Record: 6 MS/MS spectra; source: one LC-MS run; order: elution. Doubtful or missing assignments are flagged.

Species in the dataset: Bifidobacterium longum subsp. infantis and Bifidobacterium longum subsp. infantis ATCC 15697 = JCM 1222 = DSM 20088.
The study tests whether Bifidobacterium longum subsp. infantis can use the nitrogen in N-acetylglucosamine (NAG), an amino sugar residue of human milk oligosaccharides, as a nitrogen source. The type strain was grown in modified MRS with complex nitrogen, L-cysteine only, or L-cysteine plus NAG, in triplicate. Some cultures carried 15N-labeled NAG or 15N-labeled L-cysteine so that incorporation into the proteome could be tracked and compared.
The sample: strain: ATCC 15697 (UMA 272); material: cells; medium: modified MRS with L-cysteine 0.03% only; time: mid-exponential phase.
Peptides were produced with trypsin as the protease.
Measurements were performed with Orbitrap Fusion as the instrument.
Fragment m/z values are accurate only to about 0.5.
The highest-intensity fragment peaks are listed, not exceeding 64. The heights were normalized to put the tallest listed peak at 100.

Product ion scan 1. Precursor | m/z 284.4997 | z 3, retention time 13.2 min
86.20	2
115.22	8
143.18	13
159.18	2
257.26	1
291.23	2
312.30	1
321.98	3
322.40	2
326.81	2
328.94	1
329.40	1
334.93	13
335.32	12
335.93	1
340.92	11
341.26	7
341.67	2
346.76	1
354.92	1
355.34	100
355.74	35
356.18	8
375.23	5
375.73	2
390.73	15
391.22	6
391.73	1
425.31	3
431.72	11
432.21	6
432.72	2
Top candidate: AAGAGVIHR [99%]
Error: -0.1 ppm
Share of listed intensity explained: 51%
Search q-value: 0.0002
Matched peaks:
86.20 imm L/I
115.22 a2
143.18 b2
291.23 y5^2
355.34 y7^2
390.73 y8^2
425.31 y3

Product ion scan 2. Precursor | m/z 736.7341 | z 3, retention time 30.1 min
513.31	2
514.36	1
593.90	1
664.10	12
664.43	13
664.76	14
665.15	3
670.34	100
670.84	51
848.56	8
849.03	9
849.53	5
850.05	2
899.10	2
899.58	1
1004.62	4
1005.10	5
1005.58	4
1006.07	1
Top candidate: AEPNTPVATPVFDGVKPEVLK [60%]
Matched peaks:
664.76 y12^2
670.34 b13^2 or y19^3
848.56 y16^2
1004.62 y19^2

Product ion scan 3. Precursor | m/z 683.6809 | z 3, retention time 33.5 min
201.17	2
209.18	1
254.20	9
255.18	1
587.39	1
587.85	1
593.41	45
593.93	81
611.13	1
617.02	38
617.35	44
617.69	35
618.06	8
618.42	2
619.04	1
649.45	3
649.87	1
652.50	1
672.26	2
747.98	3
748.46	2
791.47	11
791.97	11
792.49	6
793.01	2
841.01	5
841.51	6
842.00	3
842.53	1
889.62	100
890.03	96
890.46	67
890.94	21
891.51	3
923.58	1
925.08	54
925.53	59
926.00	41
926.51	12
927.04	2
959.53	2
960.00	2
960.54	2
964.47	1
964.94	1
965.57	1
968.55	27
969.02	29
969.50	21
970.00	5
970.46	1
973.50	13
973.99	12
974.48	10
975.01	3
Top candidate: LSAPVSEEALEGVDKYWR [99%]
Error: -0.3 ppm
Share of listed intensity explained: 32%
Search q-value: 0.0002
Matched peaks:
254.20 b3-H2O
593.41 y15^3
617.35 y16^3
747.98 y12^2
791.47 y13^2
841.01 y14^2
889.62 y15^2
925.08 y16^2
968.55 y17^2

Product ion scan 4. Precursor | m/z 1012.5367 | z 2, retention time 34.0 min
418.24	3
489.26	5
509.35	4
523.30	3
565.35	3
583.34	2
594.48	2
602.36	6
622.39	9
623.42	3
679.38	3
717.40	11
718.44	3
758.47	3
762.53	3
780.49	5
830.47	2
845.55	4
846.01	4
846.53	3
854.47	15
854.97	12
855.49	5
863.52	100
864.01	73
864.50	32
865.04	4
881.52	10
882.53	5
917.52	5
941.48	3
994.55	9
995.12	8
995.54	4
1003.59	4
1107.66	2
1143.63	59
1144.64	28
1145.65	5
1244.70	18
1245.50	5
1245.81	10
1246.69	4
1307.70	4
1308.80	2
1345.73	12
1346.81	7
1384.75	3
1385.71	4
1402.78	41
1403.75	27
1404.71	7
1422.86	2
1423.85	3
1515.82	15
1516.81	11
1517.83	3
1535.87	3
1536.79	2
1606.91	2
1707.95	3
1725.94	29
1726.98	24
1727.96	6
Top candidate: AAGVPILGTTPESIDLAENR [99%]
Error: +0.1 ppm
Share of listed intensity explained: 71%
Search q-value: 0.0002
Matched peaks:
418.24 y3
489.26 y4
509.35 b6
594.48 a7
602.36 y5
622.39 b7
623.42 b7 iso1
679.38 b8
717.40 y6
718.44 y6 iso1
758.47 y14^2
762.53 b9-H2O
780.49 b9
830.47 y7
854.47 y16-H2O^2
863.52 y16^2 or b10-H2O
881.52 b10
882.53 b10 iso1
917.52 y8
941.48 y18^2
1003.59 prec-H2O^2
1107.66 b12
1143.63 y10
1144.64 y10 iso1
1244.70 y11
1245.50 y11 iso1
1307.70 b14
1308.80 b14 iso1
1345.73 y12
1346.81 y12 iso1
1384.75 y13-H2O
1385.71 y13-NH3
1402.78 y13
1403.75 y13 iso1
1422.86 b15
1515.82 y14
1516.81 y14 iso1
1535.87 b16
1536.79 b16 iso1
1606.91 b17
1725.94 y16
1726.98 y16 iso1

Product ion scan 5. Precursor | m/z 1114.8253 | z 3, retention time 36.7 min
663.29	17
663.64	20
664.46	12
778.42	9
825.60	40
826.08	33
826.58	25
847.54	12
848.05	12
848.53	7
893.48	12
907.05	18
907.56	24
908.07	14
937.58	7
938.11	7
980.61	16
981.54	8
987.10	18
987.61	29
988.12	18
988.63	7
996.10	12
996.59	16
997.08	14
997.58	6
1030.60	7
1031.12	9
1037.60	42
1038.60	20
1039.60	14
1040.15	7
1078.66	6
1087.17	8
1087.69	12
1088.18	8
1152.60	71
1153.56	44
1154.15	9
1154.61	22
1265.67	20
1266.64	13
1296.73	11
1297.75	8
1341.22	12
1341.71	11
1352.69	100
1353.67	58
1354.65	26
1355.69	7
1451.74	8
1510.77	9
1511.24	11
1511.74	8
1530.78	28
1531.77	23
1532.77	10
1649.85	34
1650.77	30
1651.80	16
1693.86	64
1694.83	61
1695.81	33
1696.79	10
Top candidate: VEAEVLDMQHGSSFYPTVSIDGSDDPEIC[+45.9877]R [90%]
Matched peaks:
663.29 y5
778.42 y6
825.60 y15^2
847.54 b15^2
893.48 y7
907.05 y16^2
937.58 b17-H2O^2
980.61 y17^2 or y8
987.10 b18-H2O^2
996.10 b18^2
1030.60 b19-H2O^2
1037.60 y9
1038.60 y9 iso1
1152.60 y10
1153.56 y10 iso1
1265.67 y11
1266.64 y11 iso1
1296.73 b12
1297.75 b12 iso1
1352.69 y12
1353.67 y12 iso1
1451.74 y13
1530.78 b14
1531.77 b14 iso1
1649.85 y15
1650.77 y15 iso1
1693.86 b15
1694.83 b15 iso1

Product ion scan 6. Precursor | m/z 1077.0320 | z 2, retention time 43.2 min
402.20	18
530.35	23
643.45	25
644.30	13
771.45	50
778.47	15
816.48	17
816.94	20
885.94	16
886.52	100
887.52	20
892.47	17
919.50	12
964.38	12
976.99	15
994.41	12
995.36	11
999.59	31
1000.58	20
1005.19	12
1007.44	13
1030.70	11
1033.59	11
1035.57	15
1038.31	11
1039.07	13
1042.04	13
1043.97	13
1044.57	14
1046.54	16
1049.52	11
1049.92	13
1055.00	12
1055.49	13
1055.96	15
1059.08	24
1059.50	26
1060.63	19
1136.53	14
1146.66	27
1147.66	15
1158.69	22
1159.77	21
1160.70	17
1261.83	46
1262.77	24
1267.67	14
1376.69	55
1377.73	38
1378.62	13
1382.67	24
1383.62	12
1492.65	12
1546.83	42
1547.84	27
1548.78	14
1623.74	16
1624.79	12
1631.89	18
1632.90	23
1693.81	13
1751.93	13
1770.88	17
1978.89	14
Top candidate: ISDGSFGLDDFLDQLQQVR [99%]
Error: +2.7 ppm
Share of listed intensity explained: 60%
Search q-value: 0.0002
Matched peaks:
402.20 y3
530.35 y4
643.45 y5
644.30 y5 iso1
771.45 y6
886.52 y7
887.52 y7 iso1
892.47 b9
919.50 y16^2
976.99 y17^2
999.59 y8
1000.58 y8 iso1
1007.44 b10
1136.53 b11-H2O
1146.66 y9
1147.66 y9 iso1
1261.83 y10
1262.77 y10 iso1
1267.67 b12
1376.69 y11
1377.73 y11 iso1
1382.67 b13
1383.62 b13 iso1
1492.65 b14-H2O
1546.83 y13
1547.84 y13 iso1
1623.74 b15
1624.79 b15 iso1
1693.81 y14
1751.93 b16
1978.89 b18